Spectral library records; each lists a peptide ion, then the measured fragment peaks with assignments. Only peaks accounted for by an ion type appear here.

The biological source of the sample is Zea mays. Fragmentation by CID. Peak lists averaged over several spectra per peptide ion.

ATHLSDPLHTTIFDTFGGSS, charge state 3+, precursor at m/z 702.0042
972.48 ... 11 <b9>
956.45 ... 59 <b18^2>
947.45 ... 9 <b18-18^2>
927.94 ... 45 <b17^2>
918.93 ... 10 <b17-18^2>
899.43 ... 33 <b16^2>
890.43 ... 19 <b16-18^2>
835.42 ... 16 <b8>
825.90 ... 100 <b15^2>
816.89 ... 77 <b15-18^2>
775.37 ... 74 <b14^2>
766.37 ... 10 <b14-18^2>
717.86 ... 29 <b13^2>
695.99 ... 41 <parent-18^3>
652.25 ... 8 <y7-18>
644.33 ... 31 <b12^2>
635.32 ... 21 <b12-18^2>
625.29 ... 47 <b6>
587.79 ... 20 <b11^2>
578.78 ... 13 <b11-18^2>
537.27 ... 8 <b10^2>
454.18 ... 13 <y5>
423.23 ... 19 <b4>
395.24 ... 7 <a4>
310.15 ... 14 <b3>
289.11 ... 7 <y4-18>
How sure: 99%

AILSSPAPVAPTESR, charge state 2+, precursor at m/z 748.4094
1311.67 ... 5 <y13>
1198.59 ... 21 <y12>
1111.56 ... 20 <y11>
1024.53 ... 100 <y10>
927.48 ... 16 <y9>
907.51 ... 7 <b10>
889.50 ... 2 <b10-18>
856.44 ... 65 <y8>
836.47 ... 4 <b9>
818.47 ... 2 <b9-18>
759.39 ... 6 <y7>
739.39 ... 4 <parent-18^2>
660.32 ... 22 <y6>
656.34 ... 12 <y13^2>
647.33 ... 2 <y13-18^2>
640.36 ... 12 <b7>
622.35 ... 5 <b7-18>
612.36 ... 2 <a7>
599.80 ... 4 <y12^2>
589.28 ... 30 <y5>
572.26 ... 3 <y5-17>
569.32 ... 3 <b6>
556.28 ... 16 <y11^2>
551.31 ... 4 <b6-18>
547.28 ... 4 <y11-18^2>
512.77 ... 25 <y10^2>
472.27 ... 12 <b5>
454.26 ... 28 <b5-18>
444.27 ... 5 <a5>
428.72 ... 14 <y8^2>
385.24 ... 10 <b4>
367.23 ... 8 <b4-18>
343.16 ... 4 <int SSPA>
298.21 ... 16 <b3>
270.14 ... 5 <int APT>
How sure: 99%